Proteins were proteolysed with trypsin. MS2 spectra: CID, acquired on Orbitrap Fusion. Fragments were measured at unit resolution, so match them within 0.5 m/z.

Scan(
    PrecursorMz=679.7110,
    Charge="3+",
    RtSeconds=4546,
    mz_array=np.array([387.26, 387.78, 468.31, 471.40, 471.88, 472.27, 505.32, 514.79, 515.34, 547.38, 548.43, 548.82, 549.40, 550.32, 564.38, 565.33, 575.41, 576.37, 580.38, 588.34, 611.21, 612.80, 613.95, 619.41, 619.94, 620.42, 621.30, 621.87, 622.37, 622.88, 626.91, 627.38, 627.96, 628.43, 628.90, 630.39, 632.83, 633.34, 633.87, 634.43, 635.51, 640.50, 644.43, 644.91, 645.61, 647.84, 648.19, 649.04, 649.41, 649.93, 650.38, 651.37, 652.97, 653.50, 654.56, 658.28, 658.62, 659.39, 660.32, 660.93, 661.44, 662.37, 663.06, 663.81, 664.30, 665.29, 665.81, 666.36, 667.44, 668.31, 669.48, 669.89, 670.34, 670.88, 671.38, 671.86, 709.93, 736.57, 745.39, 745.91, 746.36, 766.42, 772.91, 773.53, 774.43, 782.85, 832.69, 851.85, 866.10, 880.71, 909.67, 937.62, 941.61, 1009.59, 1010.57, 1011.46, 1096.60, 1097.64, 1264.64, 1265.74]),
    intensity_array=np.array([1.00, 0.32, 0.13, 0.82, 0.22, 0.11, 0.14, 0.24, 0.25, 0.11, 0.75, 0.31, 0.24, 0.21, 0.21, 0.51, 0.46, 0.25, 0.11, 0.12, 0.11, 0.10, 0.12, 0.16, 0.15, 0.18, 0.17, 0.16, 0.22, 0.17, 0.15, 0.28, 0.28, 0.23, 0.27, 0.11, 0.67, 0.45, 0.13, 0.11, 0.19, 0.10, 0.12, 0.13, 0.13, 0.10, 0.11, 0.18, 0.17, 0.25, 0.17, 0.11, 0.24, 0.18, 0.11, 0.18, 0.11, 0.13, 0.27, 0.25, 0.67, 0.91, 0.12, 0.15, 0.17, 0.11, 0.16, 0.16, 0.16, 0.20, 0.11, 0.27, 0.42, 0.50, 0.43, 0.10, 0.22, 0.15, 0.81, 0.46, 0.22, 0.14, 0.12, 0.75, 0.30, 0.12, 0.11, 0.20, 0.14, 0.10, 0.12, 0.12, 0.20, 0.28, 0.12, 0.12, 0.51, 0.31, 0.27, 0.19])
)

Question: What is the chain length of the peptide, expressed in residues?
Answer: 14 amino acid residues.

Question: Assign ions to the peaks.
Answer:
548.43,y2
619.41,y3
773.53,y5
387.26,y5++
941.61,y7
471.40,y7++
514.79,y8++
564.38,y9++
667.44,b3
1009.59,b6
1096.60,b7
548.82,b7++
1264.64,b9
632.83,b9++
709.93,b11++
745.39,b12++
649.41,b3-H2O
650.38,b3-NH3
774.43,y5 iso1
1010.57,b6 iso1
1097.64,b7 iso1
1265.74,b9 iso1

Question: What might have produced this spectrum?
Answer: (+304.21)-AYQDQVSPAPGAPK(+304.21) (confidence 99%)

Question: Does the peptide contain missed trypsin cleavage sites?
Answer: No missed sites.